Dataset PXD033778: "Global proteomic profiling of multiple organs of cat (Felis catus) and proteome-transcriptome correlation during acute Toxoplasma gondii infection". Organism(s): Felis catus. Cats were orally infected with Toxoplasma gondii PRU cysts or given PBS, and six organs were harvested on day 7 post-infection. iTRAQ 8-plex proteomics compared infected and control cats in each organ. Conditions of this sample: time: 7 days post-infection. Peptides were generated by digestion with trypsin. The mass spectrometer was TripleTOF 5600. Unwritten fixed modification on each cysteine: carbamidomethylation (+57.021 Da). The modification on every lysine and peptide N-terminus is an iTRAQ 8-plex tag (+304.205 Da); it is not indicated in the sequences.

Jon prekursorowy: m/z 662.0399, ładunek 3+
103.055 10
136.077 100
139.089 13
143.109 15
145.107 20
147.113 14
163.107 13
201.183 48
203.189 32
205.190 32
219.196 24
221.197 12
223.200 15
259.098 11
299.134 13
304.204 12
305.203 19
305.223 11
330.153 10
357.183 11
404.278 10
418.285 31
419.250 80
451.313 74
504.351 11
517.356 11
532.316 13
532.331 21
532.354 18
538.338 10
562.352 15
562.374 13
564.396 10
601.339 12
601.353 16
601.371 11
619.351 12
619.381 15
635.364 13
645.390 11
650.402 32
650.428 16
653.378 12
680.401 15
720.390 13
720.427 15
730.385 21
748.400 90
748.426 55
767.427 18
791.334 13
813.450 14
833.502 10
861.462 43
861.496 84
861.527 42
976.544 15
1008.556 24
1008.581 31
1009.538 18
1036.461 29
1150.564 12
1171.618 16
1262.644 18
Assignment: NISELFYYAQK (strong, 90%)
Molecular formula: C79[13C]14H142N20[15N]2O25
Theoretical neutral mass: 1983.0927 Da
Precursor mass error: +2.6 ppm
Cleavages seen: 9 of 10
Precursor neutral mass: 1983.098 Da
Assignments:
  136.077 Y immonium
  419.250 b1+
  451.313 y1+
  504.351 a2+
  532.331 b2+
  562.352 y2-NH3+
  601.353 b3-H2O+
  619.381 b3+
  650.402 y3+
  730.385 b4-H2O+
  748.426 b4+
  861.496 b5+
  976.544 y5+
  1008.556 b6+
  1171.618 b7+